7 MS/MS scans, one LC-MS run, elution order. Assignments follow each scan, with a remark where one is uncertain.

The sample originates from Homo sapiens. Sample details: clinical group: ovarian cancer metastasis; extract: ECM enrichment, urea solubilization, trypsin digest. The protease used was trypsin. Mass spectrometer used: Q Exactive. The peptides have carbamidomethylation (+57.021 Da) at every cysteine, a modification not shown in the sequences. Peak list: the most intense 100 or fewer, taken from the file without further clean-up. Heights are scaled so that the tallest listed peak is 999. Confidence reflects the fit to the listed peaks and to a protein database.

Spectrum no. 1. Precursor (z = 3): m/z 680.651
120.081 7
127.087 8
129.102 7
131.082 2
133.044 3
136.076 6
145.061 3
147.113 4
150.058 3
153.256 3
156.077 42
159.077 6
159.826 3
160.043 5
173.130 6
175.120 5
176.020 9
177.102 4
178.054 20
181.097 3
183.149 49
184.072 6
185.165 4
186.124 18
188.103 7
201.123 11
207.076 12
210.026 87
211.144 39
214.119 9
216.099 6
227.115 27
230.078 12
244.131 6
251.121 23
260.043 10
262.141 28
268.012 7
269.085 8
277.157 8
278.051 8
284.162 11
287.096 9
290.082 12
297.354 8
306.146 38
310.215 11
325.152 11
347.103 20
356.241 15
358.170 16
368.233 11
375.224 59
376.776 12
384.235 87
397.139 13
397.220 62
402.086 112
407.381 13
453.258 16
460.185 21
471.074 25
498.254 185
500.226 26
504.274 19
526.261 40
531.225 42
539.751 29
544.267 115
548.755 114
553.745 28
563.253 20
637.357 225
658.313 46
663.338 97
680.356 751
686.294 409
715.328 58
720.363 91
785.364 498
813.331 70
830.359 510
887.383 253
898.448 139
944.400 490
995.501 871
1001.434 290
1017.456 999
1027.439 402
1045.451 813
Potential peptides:
1) RGGICNGDGGTPLVCEGLAH | 99%
Modifications: only the fixed ones
From protein: Azurocidin (AZU1, P20160)
Peaks accounted for:
156.08 y1
227.12 y2
397.22 y4
526.26 y5
686.29 y6
785.36 y7
898.45 y8
995.50 y9
498.25 y9 2+
384.24 b4
544.27 b5
658.31 b6
715.33 b7
358.17 b7 2+
830.36 b8
887.38 b9
944.40 b10
1045.45 b11
813.33 b8-NH3
1027.44 b11-H2O
356.24 a4
1017.46 a11
131.08 internal-GT-CO
159.08 internal-GT
183.15 internal-PL-CO
211.14 internal-PL
216.10 internal-GGT
230.08 internal-GDG
290.08 internal-CE
310.22 internal-PLV
347.10 internal-CEG
460.19 internal-CEGL
133.04 imm. C(cam)

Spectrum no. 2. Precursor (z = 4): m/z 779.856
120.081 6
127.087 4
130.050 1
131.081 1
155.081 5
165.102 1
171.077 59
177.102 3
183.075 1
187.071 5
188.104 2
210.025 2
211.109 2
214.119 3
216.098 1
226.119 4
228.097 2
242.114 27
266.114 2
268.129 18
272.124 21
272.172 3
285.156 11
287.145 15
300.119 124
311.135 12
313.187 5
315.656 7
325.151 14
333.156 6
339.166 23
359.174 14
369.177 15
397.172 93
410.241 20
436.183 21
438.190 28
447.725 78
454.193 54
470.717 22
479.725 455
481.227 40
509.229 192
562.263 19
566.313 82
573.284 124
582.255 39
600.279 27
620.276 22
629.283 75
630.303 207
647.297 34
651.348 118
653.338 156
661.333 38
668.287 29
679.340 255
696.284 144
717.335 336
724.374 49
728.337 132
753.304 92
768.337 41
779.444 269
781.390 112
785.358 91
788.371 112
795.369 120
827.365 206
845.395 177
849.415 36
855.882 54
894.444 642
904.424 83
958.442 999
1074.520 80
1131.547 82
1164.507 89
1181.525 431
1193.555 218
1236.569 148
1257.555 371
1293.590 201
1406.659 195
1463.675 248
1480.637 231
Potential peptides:
1) GLP[Oxidation]GP[Oxidation]PGAP[Oxidation]GPQGFQGPP[Oxidation]GEP[Oxidation]GEP[Oxidation]GASGPM[Oxidation]GPR | 20%
2) GLP[Oxidation]GPP[Oxidation]GAP[Oxidation]GPQGFQGP[Oxidation]PGEP[Oxidation]GEP[Oxidation]GASGPM[Oxidation]GPR | 20%
3) none of these | 60%
Peaks accounted for (best match):
272.17 y2
165.10 y3 2+
573.28 y5
287.15 y5 2+
630.30 y6
315.66 y6 2+
717.34 y7
359.17 y7 2+
788.37 y8
845.40 y9
958.44 y10
479.73 y10 2+
1257.56 y13
629.28 y13 2+
827.37 y17 2+
855.88 y18 2+
679.34 b8
849.42 b10
1074.52 b12
1131.55 b13
1406.66 b15
1463.68 b16
653.34 y7-CH4SO
724.37 y8-CH4SO
894.44 y10-CH4SO
447.73 y10-CH4SO 2+
470.72 y10-H2O 2+
1193.56 y13-CH4SO
620.28 y13-H2O 2+
795.37 y17-CH4SO 2+
661.33 b8-H2O
651.35 a8
127.09 internal-PG-CO
155.08 internal-PG
171.08 internal-P[Oxidation]G
187.07 internal-GE
211.11 internal-P[Oxidation]P
216.10 internal-GAS
226.12 internal-PQ
242.11 internal-GAP[Oxidation]
268.13 internal-GP[Oxidation]P
300.12 internal-P[Oxidation]GE
325.15 internal-GP[Oxidation]PG
333.16 internal-QGF
339.17 internal-P[Oxidation]PGA
397.17 internal-PP[Oxidation]GE
600.28 internal-P[Oxidation]GPQGF
120.08 imm. F

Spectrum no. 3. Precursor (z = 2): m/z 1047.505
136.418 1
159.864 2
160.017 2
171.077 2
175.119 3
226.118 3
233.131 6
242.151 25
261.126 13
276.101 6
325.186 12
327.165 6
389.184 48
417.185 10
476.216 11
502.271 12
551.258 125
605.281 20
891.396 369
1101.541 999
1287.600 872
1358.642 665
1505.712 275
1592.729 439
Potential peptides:
1) IQM[Oxidation]LSFAGEPLPQN[Deamidated]SSMAR | 80%
2) IQM[Oxidation]LSFAGEPLPQ[Deamidated]NSSMAR | 15%
From protein: Amine oxidase [copper-containing] 3 (AOC3, Q16853)
Peaks accounted for (best match):
175.12 y1
551.26 y5
891.40 y8
1101.54 y10
1287.60 y12
1358.64 y13
1505.71 y14
1592.73 y15
242.15 b2
389.18 b3
502.27 b4
325.19 b3-CH4SO
226.12 internal-PQ
233.13 internal-M[Oxidation]L-CO
261.13 internal-M[Oxidation]L
276.10 internal-QM[Oxidation]
476.22 internal-QM[Oxidation]LS

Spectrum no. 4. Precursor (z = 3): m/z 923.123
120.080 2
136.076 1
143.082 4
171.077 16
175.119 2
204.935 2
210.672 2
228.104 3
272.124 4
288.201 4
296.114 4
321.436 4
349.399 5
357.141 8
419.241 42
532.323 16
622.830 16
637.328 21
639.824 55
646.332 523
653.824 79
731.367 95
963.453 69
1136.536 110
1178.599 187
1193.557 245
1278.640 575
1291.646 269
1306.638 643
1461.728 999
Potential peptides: unknown

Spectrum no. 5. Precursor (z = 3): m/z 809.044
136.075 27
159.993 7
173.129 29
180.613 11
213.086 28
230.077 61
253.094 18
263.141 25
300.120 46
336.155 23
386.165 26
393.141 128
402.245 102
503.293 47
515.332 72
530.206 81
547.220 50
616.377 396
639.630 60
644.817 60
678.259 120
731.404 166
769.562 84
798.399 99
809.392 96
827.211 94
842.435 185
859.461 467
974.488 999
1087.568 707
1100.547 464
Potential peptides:
1) NDYATMLPDSTEIDQDTINRI | 90%
Modifications: none
From protein: Collagen alpha-2(VI) chain (COL6A2, P12110)
Peaks accounted for:
402.25 y3
515.33 y4
616.38 y5
731.40 y6
859.46 y7
974.49 y8
1087.57 y9
230.08 b2
393.14 b3
842.44 y7-NH3
678.26 b6-H2O
213.09 internal-PD
300.12 internal-PDS
336.16 internal-YAT
530.21 internal-PDSTE
136.08 imm. Y

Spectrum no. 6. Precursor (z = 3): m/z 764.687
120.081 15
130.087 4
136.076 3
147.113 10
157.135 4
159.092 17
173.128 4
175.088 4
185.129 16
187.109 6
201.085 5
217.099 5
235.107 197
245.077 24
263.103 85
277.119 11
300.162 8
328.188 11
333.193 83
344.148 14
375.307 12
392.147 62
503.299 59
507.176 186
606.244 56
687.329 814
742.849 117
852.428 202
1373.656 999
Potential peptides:
1) DFEDVIAEPEGTHSFDGIWK | 90%
Modifications: none
From protein: Caveolin-1 (CAV1, Q03135)
Peaks accounted for:
147.11 y1
333.19 y2
503.30 y4
852.43 y7
1373.66 y12
687.33 y12 2+
263.10 b2
392.15 b3
507.18 b4
606.24 b5
130.09 y1-NH3
742.85 y13-H2O 2+
235.11 a2
157.14 internal-IA-CO
185.13 internal-IA
245.08 internal-ED
277.12 internal-FE
328.19 internal-DVI
344.15 internal-EDV
120.08 imm. F
159.09 imm. W

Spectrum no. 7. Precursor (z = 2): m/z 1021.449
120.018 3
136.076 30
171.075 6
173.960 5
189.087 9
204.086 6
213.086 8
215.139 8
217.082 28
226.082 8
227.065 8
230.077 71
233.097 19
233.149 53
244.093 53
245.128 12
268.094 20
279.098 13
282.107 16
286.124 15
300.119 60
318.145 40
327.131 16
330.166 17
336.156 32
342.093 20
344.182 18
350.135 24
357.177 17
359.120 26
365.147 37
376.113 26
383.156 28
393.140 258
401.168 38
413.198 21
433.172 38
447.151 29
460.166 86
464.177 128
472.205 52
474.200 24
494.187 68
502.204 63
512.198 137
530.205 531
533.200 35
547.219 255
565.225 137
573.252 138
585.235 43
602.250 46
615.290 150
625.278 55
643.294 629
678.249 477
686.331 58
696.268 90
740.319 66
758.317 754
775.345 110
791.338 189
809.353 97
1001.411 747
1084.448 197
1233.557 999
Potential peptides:
1) NDYATMLPDSTEIDQDTI | 90%
Modifications: none
From protein: Collagen alpha-2(VI) chain (COL6A2, P12110)
Peaks accounted for:
233.15 y2
1233.56 y11
230.08 b2
393.14 b3
464.18 b4
565.23 b5
696.27 b6
809.35 b7
215.14 y2-H2O
330.17 y3-H2O
573.25 y5-H2O
686.33 y6-H2O
376.11 b3-NH3
447.15 b4-NH3
547.22 b5-H2O
678.25 b6-H2O
791.34 b7-H2O
365.15 a3
171.08 internal-ST-H2O
189.09 internal-ST
213.09 internal-PD
217.08 internal-DT
233.10 internal-TM
244.09 internal-DQ
279.10 internal-DY
282.11 internal-PDS-H2O
300.12 internal-PDS
318.15 internal-YAT-H2O
336.16 internal-YAT
344.18 internal-TEI
350.14 internal-DYA
357.18 internal-IDQ
359.12 internal-DQD
401.17 internal-PDST
460.17 internal-DQDT
472.21 internal-IDQD
643.29 internal-PDSTEI
136.08 imm. Y